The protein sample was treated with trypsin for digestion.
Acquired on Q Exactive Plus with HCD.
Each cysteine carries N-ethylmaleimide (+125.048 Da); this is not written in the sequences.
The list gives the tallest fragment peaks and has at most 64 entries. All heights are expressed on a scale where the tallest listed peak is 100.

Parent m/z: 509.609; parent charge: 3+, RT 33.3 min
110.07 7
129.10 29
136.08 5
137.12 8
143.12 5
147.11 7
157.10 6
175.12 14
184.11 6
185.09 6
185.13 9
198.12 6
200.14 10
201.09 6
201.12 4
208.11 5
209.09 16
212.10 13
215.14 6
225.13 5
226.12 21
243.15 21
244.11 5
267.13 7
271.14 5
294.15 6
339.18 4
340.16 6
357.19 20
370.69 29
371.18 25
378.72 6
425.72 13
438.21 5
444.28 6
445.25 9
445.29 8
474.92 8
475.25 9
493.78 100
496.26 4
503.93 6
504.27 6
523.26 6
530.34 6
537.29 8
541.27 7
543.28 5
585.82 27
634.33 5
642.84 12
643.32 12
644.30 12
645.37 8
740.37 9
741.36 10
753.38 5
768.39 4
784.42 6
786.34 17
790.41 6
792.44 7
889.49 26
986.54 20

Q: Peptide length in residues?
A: 13 residues in total.

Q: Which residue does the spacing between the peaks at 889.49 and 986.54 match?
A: The difference is 97.05, which corresponds to proline (P), residue mass 97.05.

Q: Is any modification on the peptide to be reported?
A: None to report.

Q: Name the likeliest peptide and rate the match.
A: {"NKNPSPPFDQVKR": "confident"}

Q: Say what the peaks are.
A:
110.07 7 none
129.10 29 none
136.08 5 none
137.12 8 none
143.12 5 none
147.11 7 none
157.10 6 int PS-CO
175.12 14 y1+
184.11 6 int NP-CO
185.09 6 int PS
185.13 9 none
198.12 6 none
200.14 10 none
201.09 6 none
201.12 4 none
208.11 5 none
209.09 16 none
212.10 13 int NP
215.14 6 none
225.13 5 b2-H2O+
226.12 21 b2-NH3+
243.15 21 b2+
244.11 5 none
267.13 7 none
271.14 5 b5++
294.15 6 none
339.18 4 b3-H2O+
340.16 6 b3-NH3+
357.19 20 b3+
370.69 29 none
371.18 25 none
378.72 6 none
425.72 13 none
438.21 5 none
444.28 6 none
445.25 9 y7++
445.29 8 none
474.92 8 none
475.25 9 none
493.78 100 y8++
496.26 4 none
503.93 6 prec-NH3+++
504.27 6 prec-NH3+++ 13C
523.26 6 b5-H2O+
530.34 6 y4+
537.29 8 y9++
541.27 7 b5+
543.28 5 none
585.82 27 y10++
634.33 5 y11-NH3++
642.84 12 y11++
643.32 12 none
644.30 12 none
645.37 8 y5+
740.37 9 none
741.36 10 none
753.38 5 none
768.39 4 none
784.42 6 none
786.34 17 none
790.41 6 none
792.44 7 y6+
889.49 26 y7+
986.54 20 y8+

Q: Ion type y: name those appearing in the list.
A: y1, y4, y5, y6, y7, y8, y9, y10 and y11.

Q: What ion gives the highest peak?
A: You are looking at y8++ at m/z 493.78, which corresponds to the last 8 residues (PPFDQVKR), charge 2+.

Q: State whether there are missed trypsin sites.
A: The sequence shows 2: after K2 and K12.